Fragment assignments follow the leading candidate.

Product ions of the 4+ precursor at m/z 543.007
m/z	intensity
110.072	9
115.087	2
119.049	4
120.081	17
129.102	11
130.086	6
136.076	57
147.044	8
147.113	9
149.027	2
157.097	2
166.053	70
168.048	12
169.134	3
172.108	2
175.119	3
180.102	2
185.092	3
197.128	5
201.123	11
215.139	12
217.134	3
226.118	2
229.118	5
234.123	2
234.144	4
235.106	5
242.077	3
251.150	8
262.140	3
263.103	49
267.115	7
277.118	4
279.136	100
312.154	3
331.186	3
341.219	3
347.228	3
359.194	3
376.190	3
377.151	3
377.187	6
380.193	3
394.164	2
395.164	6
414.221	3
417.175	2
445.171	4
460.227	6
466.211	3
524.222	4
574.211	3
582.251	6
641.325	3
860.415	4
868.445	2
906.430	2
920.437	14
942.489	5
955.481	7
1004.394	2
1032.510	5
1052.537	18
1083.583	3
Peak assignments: 147.113: y1 +K, 262.140: y2 +D, 641.325: y5 +HEL, 868.445: y7 +VQ, 955.481: y8 +S, 1052.537: y9 +P, 251.150: b2 +LH, 380.193: b3 +E, 582.251: b5 +SD, 1004.394: b9, 129.102: y1-H2O, 130.086: y1-NH3, 376.190: y6-H2O++, 395.164: QHE internal, 110.072: H immonium, 136.076: Y immonium
Match: LHESDYGSDLPSVQHELDK (0.99)
Modified residues: none
Elemental formula: C93H141N25O35
Theoretical neutral mass: 2168.0022 Da
Explained intensity: 26%
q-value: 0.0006
Measured neutral mass: 2167.999 Da
Residues whose order the peaks leave open: L1-H2, S4-D5, Y6-D9, V13-Q14, H15-L17

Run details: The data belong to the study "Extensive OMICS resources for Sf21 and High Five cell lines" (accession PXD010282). The study covers Spodoptera frugiperda and Trichoplusia ni. Experimental condition: strain: Sf21; material: cells; extract: tryptic peptides, high pH reversed-phase prefractionated; method: MaxQuant Andromeda peak list, HCD FTMS. Proteolysis was carried out with trypsin. Note that fragments of known charge are reported as if singly charged.